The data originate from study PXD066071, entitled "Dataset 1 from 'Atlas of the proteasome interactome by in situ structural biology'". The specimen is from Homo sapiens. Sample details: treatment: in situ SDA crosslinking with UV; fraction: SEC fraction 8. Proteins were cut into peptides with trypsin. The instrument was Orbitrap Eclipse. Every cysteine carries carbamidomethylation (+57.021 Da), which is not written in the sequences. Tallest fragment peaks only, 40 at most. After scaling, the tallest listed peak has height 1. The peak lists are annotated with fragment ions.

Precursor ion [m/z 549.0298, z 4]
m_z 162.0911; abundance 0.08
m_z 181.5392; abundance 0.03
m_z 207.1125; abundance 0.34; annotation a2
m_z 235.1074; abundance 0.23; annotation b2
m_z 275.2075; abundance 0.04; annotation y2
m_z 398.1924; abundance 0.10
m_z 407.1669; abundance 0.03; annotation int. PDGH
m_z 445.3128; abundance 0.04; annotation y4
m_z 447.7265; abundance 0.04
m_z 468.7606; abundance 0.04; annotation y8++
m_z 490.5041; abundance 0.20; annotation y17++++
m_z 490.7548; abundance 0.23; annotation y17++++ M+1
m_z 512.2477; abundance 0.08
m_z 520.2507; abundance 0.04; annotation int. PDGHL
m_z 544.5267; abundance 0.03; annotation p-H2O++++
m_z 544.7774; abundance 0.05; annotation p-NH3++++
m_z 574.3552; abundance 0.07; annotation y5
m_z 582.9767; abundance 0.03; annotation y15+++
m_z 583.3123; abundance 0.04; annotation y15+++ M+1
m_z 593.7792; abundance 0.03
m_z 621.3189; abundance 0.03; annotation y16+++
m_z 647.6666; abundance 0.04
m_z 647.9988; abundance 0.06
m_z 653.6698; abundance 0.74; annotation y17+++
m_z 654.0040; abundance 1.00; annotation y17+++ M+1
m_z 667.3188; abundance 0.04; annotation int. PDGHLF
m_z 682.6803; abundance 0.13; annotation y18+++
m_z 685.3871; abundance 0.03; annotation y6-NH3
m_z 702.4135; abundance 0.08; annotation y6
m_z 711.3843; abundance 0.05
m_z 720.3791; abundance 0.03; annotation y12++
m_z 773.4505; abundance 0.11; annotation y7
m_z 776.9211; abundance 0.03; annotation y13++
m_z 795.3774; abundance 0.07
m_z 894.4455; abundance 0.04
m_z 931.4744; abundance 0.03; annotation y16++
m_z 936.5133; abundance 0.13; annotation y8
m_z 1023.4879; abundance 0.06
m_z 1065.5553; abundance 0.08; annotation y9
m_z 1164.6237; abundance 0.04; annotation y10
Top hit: FSPDGHLFQVEYAQEAVKK, firm
Elemental formula: C101H149N25O30
Monoisotopic mass: 2192.0902 Da
Error: -0.1 ppm
Cleavages seen: 14 of 18
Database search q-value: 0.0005
Observed mass: 2192.090 Da
Termini: one end was not made by the enzyme